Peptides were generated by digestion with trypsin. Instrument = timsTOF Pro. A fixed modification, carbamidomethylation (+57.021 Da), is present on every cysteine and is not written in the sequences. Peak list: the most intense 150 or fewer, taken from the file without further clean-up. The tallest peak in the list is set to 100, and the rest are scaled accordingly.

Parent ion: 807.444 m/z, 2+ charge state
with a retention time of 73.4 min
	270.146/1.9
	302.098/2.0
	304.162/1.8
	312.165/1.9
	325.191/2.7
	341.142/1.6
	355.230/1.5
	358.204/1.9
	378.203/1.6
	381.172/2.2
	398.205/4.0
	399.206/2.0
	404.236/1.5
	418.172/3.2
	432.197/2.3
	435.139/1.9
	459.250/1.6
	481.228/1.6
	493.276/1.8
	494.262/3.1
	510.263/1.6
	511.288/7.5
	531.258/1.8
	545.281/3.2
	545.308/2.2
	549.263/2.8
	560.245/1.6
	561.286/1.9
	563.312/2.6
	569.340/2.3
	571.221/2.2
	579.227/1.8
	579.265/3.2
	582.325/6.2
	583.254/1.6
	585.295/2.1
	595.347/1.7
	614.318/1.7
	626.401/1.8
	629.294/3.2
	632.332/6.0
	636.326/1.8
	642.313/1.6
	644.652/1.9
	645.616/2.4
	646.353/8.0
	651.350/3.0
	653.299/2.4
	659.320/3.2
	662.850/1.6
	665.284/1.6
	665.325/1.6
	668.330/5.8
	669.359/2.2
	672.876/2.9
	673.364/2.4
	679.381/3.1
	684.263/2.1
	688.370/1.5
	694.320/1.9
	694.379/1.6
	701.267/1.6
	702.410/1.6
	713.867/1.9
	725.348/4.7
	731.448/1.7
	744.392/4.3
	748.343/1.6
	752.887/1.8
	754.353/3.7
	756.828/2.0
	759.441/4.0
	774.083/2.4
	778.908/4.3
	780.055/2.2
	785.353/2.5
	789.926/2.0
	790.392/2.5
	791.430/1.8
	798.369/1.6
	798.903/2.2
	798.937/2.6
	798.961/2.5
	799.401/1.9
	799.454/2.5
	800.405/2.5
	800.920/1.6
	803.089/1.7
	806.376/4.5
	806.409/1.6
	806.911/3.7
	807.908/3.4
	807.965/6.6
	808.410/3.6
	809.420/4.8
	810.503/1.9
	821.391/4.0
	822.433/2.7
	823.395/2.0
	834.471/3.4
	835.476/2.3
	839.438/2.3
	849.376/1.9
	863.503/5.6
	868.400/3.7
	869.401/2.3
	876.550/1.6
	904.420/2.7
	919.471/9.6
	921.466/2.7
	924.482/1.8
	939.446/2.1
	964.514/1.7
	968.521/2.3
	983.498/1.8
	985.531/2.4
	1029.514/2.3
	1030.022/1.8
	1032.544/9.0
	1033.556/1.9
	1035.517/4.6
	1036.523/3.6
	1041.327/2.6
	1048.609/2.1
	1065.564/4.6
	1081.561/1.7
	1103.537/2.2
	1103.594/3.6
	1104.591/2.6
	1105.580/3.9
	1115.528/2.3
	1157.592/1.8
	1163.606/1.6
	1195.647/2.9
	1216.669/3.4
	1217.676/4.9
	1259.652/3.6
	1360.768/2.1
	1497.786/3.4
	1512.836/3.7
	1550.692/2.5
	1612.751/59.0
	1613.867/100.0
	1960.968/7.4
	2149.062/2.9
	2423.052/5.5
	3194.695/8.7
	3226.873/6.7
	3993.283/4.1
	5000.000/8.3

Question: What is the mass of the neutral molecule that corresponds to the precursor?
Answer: The m/z less the proton mass (1.00728), all multiplied by 2, is 1612.873 Da.

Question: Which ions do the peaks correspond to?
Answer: [(304.162, "y2+ +ER"), (545.308, "y4+ +QL"), (646.353, "y5+ +T"), (759.441, "y6+ +L"), (919.471, "y7+ +C"), (1032.544, "y8+ +L"), (1103.594, "y9+ +A"), (1216.669, "y10+ +L"), (672.876, "y11++ +Q"), (1512.836, "y13+ +PA"), (270.146, "b3+ +TPA"), (398.205, "b4+ +Q"), (511.288, "b5+ +L"), (582.325, "b6+ +A"), (968.521, "b9+ +LCL"), (381.172, "b4-NH3+"), (493.276, "b5-H2O+"), (494.262, "b5-NH3+"), (798.937, "parent-NH3++"), (1613.867, "parent+"), (399.206, "b4+ M+1"), (1033.556, "y8+ M+1"), (1104.591, "y9+ M+1"), (1217.676, "y10+ M+1")]

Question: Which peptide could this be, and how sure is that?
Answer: TPAQLALCLTQLER (confidence 99%)

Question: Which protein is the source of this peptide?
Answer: Bromodomain adjacent to zinc finger domain protein 2B-like (XAT740_LOCUS49459, A0A816BV35, Adineta ricciae), residues 1461 to 1474 (shared; other genes: 18).

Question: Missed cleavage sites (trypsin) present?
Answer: No missed sites.